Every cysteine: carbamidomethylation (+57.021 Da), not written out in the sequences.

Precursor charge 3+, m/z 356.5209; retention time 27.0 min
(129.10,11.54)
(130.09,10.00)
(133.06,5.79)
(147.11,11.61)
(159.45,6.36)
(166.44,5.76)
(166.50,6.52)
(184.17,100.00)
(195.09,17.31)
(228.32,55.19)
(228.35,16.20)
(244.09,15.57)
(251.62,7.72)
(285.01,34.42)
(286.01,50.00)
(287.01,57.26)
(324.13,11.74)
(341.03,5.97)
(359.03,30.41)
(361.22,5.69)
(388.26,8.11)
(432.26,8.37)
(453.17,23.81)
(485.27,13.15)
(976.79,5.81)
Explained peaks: 147.11 -> y1 +K, 388.26 -> y4 +AGL, 195.09 -> b2 +GH, 324.13 -> b3 +E, 453.17 -> b4 +E, 129.10 -> y1-18, 130.09 -> y1-17, 485.27 -> y5-17
Best hit: GHEELNAGLK (confidence 99%)
Modified residues: none
Molecular formula: C45H74N14O16
Theoretical neutral mass: 1066.5407 Da
Mass error: +0.1 ppm
Intensity explained: 20%
Cleavages seen: 5 of 9
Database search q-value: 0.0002
From protein: Porin (porB_2, A0AAX2J0L4)
Protein positions: 57-66
Protein's organism: Kingella kingae
Neutral mass: 1066.541 Da

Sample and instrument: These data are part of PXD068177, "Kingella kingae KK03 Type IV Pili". Sample organism: Kingella kingae PYKK081. Pili sheared from plate-grown bacteria, ultracentrifuged and ammonium sulfate precipitated; PreOmics iST in-solution LysC/trypsin digestion; nano UPLC on Orbitrap Exploris 480, data-dependent acquisition; MaxQuant search. Experimental condition: strain: KK03; genotype: wild type; material: purified type IV pili; medium: chocolate agar. Proteins were subjected to digestion with trypsin. MS/MS acquired on Orbitrap Exploris 480.